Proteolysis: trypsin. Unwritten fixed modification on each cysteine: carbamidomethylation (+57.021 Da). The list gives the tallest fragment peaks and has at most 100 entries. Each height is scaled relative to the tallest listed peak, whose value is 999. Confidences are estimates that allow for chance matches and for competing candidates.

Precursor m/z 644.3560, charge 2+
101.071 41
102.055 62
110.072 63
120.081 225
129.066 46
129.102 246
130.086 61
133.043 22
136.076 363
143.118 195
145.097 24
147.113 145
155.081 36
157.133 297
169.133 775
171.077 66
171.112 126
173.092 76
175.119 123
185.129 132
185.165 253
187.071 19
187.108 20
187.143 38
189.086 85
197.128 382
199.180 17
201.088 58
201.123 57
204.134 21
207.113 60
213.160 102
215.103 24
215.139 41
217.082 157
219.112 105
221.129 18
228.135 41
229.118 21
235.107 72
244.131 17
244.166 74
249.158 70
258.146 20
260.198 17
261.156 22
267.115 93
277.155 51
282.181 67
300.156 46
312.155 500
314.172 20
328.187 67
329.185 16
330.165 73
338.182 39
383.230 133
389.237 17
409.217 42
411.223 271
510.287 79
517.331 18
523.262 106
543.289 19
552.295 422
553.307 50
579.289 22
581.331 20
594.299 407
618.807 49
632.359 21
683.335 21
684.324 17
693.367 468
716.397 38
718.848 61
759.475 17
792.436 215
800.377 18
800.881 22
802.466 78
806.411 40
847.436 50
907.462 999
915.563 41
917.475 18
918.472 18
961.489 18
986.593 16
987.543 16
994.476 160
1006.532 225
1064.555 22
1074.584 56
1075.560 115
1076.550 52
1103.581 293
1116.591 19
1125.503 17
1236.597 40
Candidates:
* IVDLMLNEVNK (probable, 90%)
Elemental formula: C56H98N14O18S; Calculated monoisotopic mass: 1286.6904 Da; Bonds covered: 6 of 10; Precursor neutral mass: 1286.697 Da
Labelled peaks:
- 102.055: imm(E)
- 129.102: y1-H2O
- 130.086: y1-NH3
- 147.113: y1
- 185.165: a2
- 213.160: b2
- 244.131: y2-NH3
- 261.156: y2
- 328.187: b3
- 716.397: y6
- 847.436: y7
- 1075.560: y9